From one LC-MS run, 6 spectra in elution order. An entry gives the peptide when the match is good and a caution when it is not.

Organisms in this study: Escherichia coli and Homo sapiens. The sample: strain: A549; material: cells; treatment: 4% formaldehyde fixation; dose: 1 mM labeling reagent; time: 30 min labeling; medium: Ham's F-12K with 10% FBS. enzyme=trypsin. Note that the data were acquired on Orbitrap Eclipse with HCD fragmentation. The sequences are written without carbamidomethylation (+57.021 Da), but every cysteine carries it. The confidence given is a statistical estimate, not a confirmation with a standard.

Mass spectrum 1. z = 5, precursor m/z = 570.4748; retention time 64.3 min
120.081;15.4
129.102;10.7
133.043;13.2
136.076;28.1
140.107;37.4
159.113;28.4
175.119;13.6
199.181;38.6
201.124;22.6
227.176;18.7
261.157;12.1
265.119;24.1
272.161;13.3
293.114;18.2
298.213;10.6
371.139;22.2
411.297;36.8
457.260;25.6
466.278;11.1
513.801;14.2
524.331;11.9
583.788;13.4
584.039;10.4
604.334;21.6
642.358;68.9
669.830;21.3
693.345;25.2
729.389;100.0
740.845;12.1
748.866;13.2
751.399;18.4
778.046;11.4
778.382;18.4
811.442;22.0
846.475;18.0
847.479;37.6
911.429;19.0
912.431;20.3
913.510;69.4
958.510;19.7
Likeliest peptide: GSSVDAPPRPCHTTPDSQFGTEHVLR
Match confidence: toss-up, 60%
Precursor neutral mass: 2847.338 Da
Peaks accounted for:
120.081;15.4 (Imm-F)
129.102;10.7 (?)
133.043;13.2 (Imm-C(cam))
136.076;28.1 (?)
140.107;37.4 (?)
159.113;28.4 (?)
175.119;13.6 (y1)
199.181;38.6 (?)
201.124;22.6 (?)
227.176;18.7 (?)
261.157;12.1 (?)
265.119;24.1 (?)
272.161;13.3 (?)
293.114;18.2 (?)
298.213;10.6 (?)
371.139;22.2 (?)
411.297;36.8 (?)
457.260;25.6 (?)
466.278;11.1 (?)
513.801;14.2 (?)
524.331;11.9 (y4)
583.788;13.4 (?)
584.039;10.4 (?)
604.334;21.6 (?)
642.358;68.9 (?)
669.830;21.3 (?)
693.345;25.2 (y12(2+))
729.389;100.0 (?)
740.845;12.1 (?)
748.866;13.2 (?)
751.399;18.4 (?)
778.046;11.4 (y20(3+))
778.382;18.4 (y20(3+)+i)
811.442;22.0 (y7)
846.475;18.0 (?)
847.479;37.6 (?)
911.429;19.0 (?)
912.431;20.3 (?)
913.510;69.4 (?)
958.510;19.7 (y8)

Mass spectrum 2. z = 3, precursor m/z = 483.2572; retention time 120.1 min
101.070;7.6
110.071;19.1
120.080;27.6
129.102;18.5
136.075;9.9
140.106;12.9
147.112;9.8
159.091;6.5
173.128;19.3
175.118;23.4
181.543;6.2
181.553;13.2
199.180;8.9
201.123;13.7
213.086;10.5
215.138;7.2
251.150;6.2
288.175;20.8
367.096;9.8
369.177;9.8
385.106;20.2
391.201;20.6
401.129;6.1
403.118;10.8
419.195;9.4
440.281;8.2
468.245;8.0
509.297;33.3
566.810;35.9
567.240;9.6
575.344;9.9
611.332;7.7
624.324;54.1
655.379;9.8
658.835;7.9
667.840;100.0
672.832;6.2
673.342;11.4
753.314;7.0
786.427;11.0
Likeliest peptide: LSDDTLLDIMRR
Match confidence: near certain, 99%
Modifications: none
Elemental formula: C60H106N18O21S
Precursor error: -0.2 ppm
Protein: Hexokinase HKDC1 (HKDC1, Q2TB90)
Precursor neutral mass: 1446.750 Da
Peaks accounted for:
101.070;7.6 (?)
110.071;19.1 (?)
120.080;27.6 (?)
129.102;18.5 (?)
136.075;9.9 (?)
140.106;12.9 (?)
147.112;9.8 (?)
159.091;6.5 (?)
173.128;19.3 (a2)
175.118;23.4 (y1)
181.543;6.2 (?)
181.553;13.2 (?)
199.180;8.9 (?)
201.123;13.7 (b2)
213.086;10.5 (?)
215.138;7.2 (internal-TL)
251.150;6.2 (?)
288.175;20.8 (y4(2+))
367.096;9.8 (?)
369.177;9.8 (?)
385.106;20.2 (?)
391.201;20.6 (?)
401.129;6.1 (?)
403.118;10.8 (?)
419.195;9.4 (?)
440.281;8.2 (?)
468.245;8.0 (?)
509.297;33.3 (y8(2+))
566.810;35.9 (y9(2+))
567.240;9.6 (?)
575.344;9.9 (y4)
611.332;7.7 (?)
624.324;54.1 (y10(2+))
655.379;9.8 (?)
658.835;7.9 (y11-H2O(2+))
667.840;100.0 (y11(2+))
672.832;6.2 (?)
673.342;11.4 (y5-NH3)
753.314;7.0 (?)
786.427;11.0 (y6-NH3)

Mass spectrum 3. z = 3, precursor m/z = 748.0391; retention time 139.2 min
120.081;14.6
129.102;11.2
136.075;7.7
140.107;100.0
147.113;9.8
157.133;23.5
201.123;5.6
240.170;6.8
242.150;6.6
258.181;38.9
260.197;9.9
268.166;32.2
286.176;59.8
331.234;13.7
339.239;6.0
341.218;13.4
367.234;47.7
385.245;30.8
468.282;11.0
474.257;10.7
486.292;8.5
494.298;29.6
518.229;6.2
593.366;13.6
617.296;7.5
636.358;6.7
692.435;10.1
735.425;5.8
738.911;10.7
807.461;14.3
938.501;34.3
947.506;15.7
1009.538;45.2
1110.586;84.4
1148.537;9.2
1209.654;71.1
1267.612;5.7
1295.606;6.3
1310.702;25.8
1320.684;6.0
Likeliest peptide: YDRLEIWDGFPDVGPHIGR
Match confidence: toss-up, 60%
Precursor neutral mass: 2241.095 Da
Peaks accounted for:
120.081;14.6 (Imm-F)
129.102;11.2 (?)
136.075;7.7 (Imm-Y)
140.107;100.0 (?)
147.113;9.8 (?)
157.133;23.5 (?)
201.123;5.6 (?)
240.170;6.8 (?)
242.150;6.6 (?)
258.181;38.9 (?)
260.197;9.9 (?)
268.166;32.2 (?)
286.176;59.8 (?)
331.234;13.7 (?)
339.239;6.0 (?)
341.218;13.4 (?)
367.234;47.7 (?)
385.245;30.8 (?)
468.282;11.0 (?)
474.257;10.7 (y9(2+))
486.292;8.5 (?)
494.298;29.6 (?)
518.229;6.2 (?)
593.366;13.6 (?)
617.296;7.5 (?)
636.358;6.7 (y6)
692.435;10.1 (?)
735.425;5.8 (y7)
738.911;10.7 (?)
807.461;14.3 (?)
938.501;34.3 (?)
947.506;15.7 (y9)
1009.538;45.2 (?)
1110.586;84.4 (?)
1148.537;9.2 (b9)
1209.654;71.1 (?)
1267.612;5.7 (a10)
1295.606;6.3 (b10)
1310.702;25.8 (?)
1320.684;6.0 (?)

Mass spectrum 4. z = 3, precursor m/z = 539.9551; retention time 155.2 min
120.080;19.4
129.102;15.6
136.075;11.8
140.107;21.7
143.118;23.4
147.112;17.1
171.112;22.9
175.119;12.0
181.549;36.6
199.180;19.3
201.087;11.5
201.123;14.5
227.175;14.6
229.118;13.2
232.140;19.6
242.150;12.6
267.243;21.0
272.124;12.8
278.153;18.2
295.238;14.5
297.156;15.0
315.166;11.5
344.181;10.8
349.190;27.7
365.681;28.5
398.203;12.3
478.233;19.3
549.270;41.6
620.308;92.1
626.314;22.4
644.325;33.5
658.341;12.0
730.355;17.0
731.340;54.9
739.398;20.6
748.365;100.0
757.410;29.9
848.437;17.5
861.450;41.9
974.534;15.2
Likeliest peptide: VAGSVTELIQAAEAMK
Match confidence: near certain, 99%
Modifications: none
Elemental formula: C69H120N18O24S
Precursor error: -0.5 ppm
Protein: Talin-1 (TLN1, Q9Y490)
Precursor neutral mass: 1616.843 Da
Peaks accounted for:
120.080;19.4 (?)
129.102;15.6 (y1-H2O)
136.075;11.8 (?)
140.107;21.7 (?)
143.118;23.4 (a2)
147.112;17.1 (y1)
171.112;22.9 (b2)
175.119;12.0 (?)
181.549;36.6 (?)
199.180;19.3 (internal-LI-CO)
201.087;11.5 (internal-AE)
201.123;14.5 (internal-VT)
227.175;14.6 (internal-LI)
229.118;13.2 (?)
232.140;19.6 (?)
242.150;12.6 (internal-IQ)
267.243;21.0 (?)
272.124;12.8 (internal-AAE)
278.153;18.2 (y2)
295.238;14.5 (?)
297.156;15.0 (b4-H2O)
315.166;11.5 (b4)
344.181;10.8 (internal-TEL)
349.190;27.7 (y3)
365.681;28.5 (y7-H2O(2+))
398.203;12.3 (?)
478.233;19.3 (y4)
549.270;41.6 (y5)
620.308;92.1 (y6)
626.314;22.4 (b7-H2O)
644.325;33.5 (b7)
658.341;12.0 (?)
730.355;17.0 (y7-H2O)
731.340;54.9 (y7-NH3)
739.398;20.6 (b8-H2O)
748.365;100.0 (y7)
757.410;29.9 (b8)
848.437;17.5 (?)
861.450;41.9 (y8)
974.534;15.2 (y9)

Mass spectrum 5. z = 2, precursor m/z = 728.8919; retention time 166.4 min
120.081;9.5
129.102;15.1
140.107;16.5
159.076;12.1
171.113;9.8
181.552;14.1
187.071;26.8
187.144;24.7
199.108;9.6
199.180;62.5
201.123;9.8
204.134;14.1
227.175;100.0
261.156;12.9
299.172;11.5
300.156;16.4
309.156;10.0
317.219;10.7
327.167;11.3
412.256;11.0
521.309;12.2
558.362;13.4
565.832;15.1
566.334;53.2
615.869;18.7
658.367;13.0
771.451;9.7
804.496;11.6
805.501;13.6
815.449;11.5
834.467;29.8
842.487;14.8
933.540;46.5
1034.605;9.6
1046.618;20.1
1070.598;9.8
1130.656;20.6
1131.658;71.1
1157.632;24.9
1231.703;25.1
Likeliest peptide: DALSDLALHFLNK
Match confidence: near certain, 99%
Modifications: none
Elemental formula: C66H105N17O20
Precursor error: -2.0 ppm
Protein: T-complex protein 1 subunit delta (CCT4, P50991)
Precursor neutral mass: 1455.769 Da
Peaks accounted for:
120.081;9.5 (Imm-F)
129.102;15.1 (y1-H2O)
140.107;16.5 (?)
159.076;12.1 (a2)
171.113;9.8 (?)
181.552;14.1 (?)
187.071;26.8 (b2)
187.144;24.7 (?)
199.108;9.6 (?)
199.180;62.5 (?)
201.123;9.8 (?)
204.134;14.1 (?)
227.175;100.0 (?)
261.156;12.9 (y2)
299.172;11.5 (?)
300.156;16.4 (b3)
309.156;10.0 (?)
317.219;10.7 (?)
327.167;11.3 (?)
412.256;11.0 (?)
521.309;12.2 (y4)
558.362;13.4 (?)
565.832;15.1 (?)
566.334;53.2 (?)
615.869;18.7 (?)
658.367;13.0 (y5)
771.451;9.7 (y6)
804.496;11.6 (?)
805.501;13.6 (?)
815.449;11.5 (?)
834.467;29.8 (?)
842.487;14.8 (y7)
933.540;46.5 (?)
1034.605;9.6 (?)
1046.618;20.1 (?)
1070.598;9.8 (y9)
1130.656;20.6 (?)
1131.658;71.1 (?)
1157.632;24.9 (y10)
1231.703;25.1 (?)
Likely interfering peptide: ILVPTQFVGAIIGK, 2+, precursor 728.45. Ions: 204.134 = y2; 227.175 = b2; 317.219 = y3; 558.362 = y6; 804.496 = y8; 1130.656 = y11

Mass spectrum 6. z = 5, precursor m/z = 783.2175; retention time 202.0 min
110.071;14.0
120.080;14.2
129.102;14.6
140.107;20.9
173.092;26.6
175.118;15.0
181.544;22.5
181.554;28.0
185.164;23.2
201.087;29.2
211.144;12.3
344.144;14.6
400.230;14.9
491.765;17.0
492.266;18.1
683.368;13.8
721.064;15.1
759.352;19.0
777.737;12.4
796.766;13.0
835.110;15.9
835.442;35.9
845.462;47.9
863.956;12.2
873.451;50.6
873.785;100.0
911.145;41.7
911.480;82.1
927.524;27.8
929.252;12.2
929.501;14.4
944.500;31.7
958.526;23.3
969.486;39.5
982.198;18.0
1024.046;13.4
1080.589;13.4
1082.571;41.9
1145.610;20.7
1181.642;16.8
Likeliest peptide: AEAEEKTPLLVLDDVELMPRPLLDELHGFLQPQR
Match confidence: very likely, 90%
Modifications: none
Elemental formula: C175H283N45O54S
Precursor error: +0.2 ppm
Protein: Torsin-4A (TOR4A, Q9NXH8)
Precursor neutral mass: 3911.051 Da
Peaks accounted for:
110.071;14.0 (Imm-H)
120.080;14.2 (Imm-F)
129.102;14.6 (?)
140.107;20.9 (?)
173.092;26.6 (a2)
175.118;15.0 (y1)
181.544;22.5 (?)
181.554;28.0 (?)
185.164;23.2 (?)
201.087;29.2 (b2)
211.144;12.3 (internal-PL)
344.144;14.6 (internal-LDD)
400.230;14.9 (y3)
491.765;17.0 (y8(2+))
492.266;18.1 (y8(2+)+i)
683.368;13.8 (?)
721.064;15.1 (?)
759.352;19.0 (b7)
777.737;12.4 (?)
796.766;13.0 (y20(3+))
835.110;15.9 (y21(3+))
835.442;35.9 (y21(3+)+i)
845.462;47.9 (y7)
863.956;12.2 (?)
873.451;50.6 (y22(3+))
873.785;100.0 (y22(3+)+i)
911.145;41.7 (y23(3+))
911.480;82.1 (y23(3+)+i)
927.524;27.8 (?)
929.252;12.2 (?)
929.501;14.4 (?)
944.500;31.7 (?)
958.526;23.3 (y16(2+))
969.486;39.5 (b9)
982.198;18.0 (?)
1024.046;13.4 (y17(2+))
1080.589;13.4 (y18(2+))
1082.571;41.9 (b10)
1145.610;20.7 (?)
1181.642;16.8 (b11)